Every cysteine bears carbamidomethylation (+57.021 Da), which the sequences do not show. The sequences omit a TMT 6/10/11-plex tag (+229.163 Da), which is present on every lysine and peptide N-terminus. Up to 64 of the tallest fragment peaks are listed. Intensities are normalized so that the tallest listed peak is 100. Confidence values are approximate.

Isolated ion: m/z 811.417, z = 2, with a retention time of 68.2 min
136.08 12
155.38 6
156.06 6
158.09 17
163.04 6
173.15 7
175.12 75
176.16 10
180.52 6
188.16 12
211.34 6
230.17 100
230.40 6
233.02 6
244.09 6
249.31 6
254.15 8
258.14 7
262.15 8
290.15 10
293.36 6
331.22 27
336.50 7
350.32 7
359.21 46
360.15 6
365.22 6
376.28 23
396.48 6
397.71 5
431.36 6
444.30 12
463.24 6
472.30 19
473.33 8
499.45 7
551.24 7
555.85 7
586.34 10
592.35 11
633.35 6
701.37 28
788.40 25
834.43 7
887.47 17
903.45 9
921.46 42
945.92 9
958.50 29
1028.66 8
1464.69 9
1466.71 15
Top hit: ELNDSVALSSSDR, probability 0.99
Molecular formula: C63[13C]4H113N18[15N]O27
Protein match: Nuclear pore complex protein Nup155 (Nup155, Q99P88)
Measured neutral mass: 1620.819 Da
Residues the ladder does not order: none
Matched peaks:
- 158.09: y1-17
- 175.12: y1
- 230.17: whole tag
- 258.14: int SVA
- 290.15: y2
- 331.22: a1
- 359.21: b1
- 360.15: y3-17
- 444.30: a2
- 472.30: b2
- 551.24: y5
- 586.34: b3
- 701.37: b4
- 788.40: b5
- 834.43: y8
- 887.47: b6
- 903.45: y9-18
- 921.46: y9
- 958.50: b7

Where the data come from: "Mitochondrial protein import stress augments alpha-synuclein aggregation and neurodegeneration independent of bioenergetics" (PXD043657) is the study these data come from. The sample was sourced from Mus musculus. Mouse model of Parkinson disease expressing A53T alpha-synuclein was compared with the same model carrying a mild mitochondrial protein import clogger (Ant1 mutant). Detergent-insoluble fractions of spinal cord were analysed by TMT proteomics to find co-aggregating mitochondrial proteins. The sample: material: spinal cord, Triton X-100 insoluble fraction; extract: 0.5% Triton X-100 insoluble fraction. The digest was prepared with trypsin. Spectrometer: Orbitrap Fusion Lumos.